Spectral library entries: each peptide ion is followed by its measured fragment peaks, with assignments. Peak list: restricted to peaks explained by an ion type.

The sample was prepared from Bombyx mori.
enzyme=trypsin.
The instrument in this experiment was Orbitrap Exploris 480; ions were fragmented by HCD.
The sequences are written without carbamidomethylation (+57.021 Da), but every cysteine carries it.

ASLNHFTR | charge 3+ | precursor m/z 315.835
(110.072, 54) "immonium H"
(112.087, 10) "immonium R-NH3"
(120.081, 84) "immonium F"
(131.082, 15) "a2"
(158.093, 10) "y1-NH3"
(159.077, 8) "b2"
(175.119, 100) "y1"
(276.167, 12) "y2"
(280.651, 28) "y4++"
(329.155, 12) "y5-NH3++"
(337.672, 15) "y5++"
(385.701, 11) "y6-NH3++"
(394.215, 5) "y6++"
(423.236, 32) "y3"
(429.220, 5) "y7-NH3++"
(437.729, 11) "y7++"
(560.295, 27) "y4"
(657.315, 9) "y5-NH3"
(674.339, 33) "y5"
Confidence: 0.99

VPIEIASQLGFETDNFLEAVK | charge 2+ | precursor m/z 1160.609
(169.134, 45) "a2"
(197.129, 54) "b2"
(317.220, 22) "y3"
(439.257, 100) "b4"
(446.263, 25) "y4"
(552.343, 38) "b5"
(623.376, 25) "b6"
(820.462, 41) "y7"
(838.471, 23) "b8"
(1036.531, 22) "y9"
(1165.575, 26) "y10"
(1369.669, 86) "y12"
(1482.750, 43) "y13"
(1697.863, 39) "y15"
(1768.896, 36) "y16"
Confidence: 0.99

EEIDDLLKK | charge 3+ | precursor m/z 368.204
(129.102, 100) "y1-H2O"
(130.086, 24) "y1-NH3"
(147.113, 44) "y1"
(231.098, 10) "a2"
(241.082, 23) "b2-H2O"
(251.193, 9) "y4++"
(257.197, 8) "y2-H2O"
(275.209, 34) "y2"
(308.706, 16) "y5++"
(344.146, 39) "internal-IDD"
(366.220, 40) "y6++"
(388.293, 32) "y3"
(422.762, 14) "y7++"
(457.231, 8) "internal-IDDL"
(478.276, 8) "y8-H2O++"
(501.377, 26) "y4"
(616.404, 27) "y5"
(731.431, 62) "y6"
Confidence: 0.99

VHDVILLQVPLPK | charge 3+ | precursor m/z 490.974
(226.155, 15) "y2-H2O"
(227.655, 8) "y4++"
(237.135, 14) "b2"
(244.166, 100) "y2"
(352.162, 27) "b3"
(451.230, 39) "b4"
(454.304, 48) "y4"
(465.251, 10) "internal-HDVI"
(553.372, 17) "y5"
(564.316, 50) "b5"
(664.405, 13) "y6-NH3"
(677.400, 44) "b6"
(681.432, 15) "y6"
(794.513, 9) "y7"
Confidence: 0.99